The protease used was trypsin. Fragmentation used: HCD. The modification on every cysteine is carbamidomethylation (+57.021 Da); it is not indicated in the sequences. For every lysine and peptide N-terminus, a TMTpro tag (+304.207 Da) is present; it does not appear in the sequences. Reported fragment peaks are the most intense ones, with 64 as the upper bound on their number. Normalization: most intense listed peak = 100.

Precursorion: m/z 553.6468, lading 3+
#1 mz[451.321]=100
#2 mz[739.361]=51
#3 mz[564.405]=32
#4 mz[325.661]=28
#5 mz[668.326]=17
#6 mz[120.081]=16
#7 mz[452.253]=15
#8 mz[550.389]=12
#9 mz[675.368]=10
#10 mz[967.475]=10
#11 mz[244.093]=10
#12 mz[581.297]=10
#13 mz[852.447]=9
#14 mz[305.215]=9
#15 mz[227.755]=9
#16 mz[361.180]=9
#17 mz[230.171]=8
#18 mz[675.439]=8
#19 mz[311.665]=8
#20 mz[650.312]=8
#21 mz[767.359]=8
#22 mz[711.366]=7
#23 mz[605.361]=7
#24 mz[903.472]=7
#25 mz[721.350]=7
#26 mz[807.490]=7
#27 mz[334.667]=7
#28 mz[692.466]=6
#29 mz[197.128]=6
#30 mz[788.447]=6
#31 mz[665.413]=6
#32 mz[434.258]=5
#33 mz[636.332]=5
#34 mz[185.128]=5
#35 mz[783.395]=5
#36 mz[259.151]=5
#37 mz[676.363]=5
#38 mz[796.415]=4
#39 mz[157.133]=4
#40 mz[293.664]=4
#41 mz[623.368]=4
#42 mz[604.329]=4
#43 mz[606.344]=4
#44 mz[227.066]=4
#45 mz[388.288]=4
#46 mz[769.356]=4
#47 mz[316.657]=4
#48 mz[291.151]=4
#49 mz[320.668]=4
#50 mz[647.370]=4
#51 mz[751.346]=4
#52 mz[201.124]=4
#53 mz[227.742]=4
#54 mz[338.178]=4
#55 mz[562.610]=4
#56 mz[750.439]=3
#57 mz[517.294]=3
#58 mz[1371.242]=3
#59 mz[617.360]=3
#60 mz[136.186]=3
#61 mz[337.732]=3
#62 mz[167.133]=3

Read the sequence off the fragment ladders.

Precursor m/z = 553.6468, charge = 3+, neutral mass = 1657.919 Da.

y-ion series, C-terminus onward, starting at 19.018 (water plus a proton):
y1 451.321: +432.303 = K(+304.21)
y2 564.405: +113.084 = L/I
y3 692.466: +128.061 = Q
y4 807.490: +115.024 = D
Difference between MH+ and the last y ion: 851.44 = unidentified residues

b series, read from the N-terminus, beginning at a proton (1.007):
b1 452.253: +451.246 = M(+15.99) with the terminal +304.21
b2 581.297: +129.044 = E
b3 668.326: +87.029 = S
b4 739.361: +71.035 = A
b5 852.447: +113.086 = L/I
b6 967.475: +115.028 = D
Last b -> MH+ - H2O (whole peptide): 673.44 = unidentified residues

M[Oxidation]ESALDQLK is the matched peptide, and its calculated mass is 1657.921 Da. The ladders do not distinguish L from I.

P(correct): 99%
Labelled peaks:
157.133: AL-28 internal
185.128: AL internal
244.093: DQ internal
305.215: whole tag
451.321: y1
452.253: b1
517.294: b2-64
564.405: y2
581.297: b2
604.329: b3-64
650.312: b3-18
668.326: b3
675.368: b4-64
675.439: y3-17
692.466: y3
711.366: a4
721.350: b4-18
739.361: b4
788.447: b5-64
807.490: y4
852.447: b5
903.472: b6-64
967.475: b6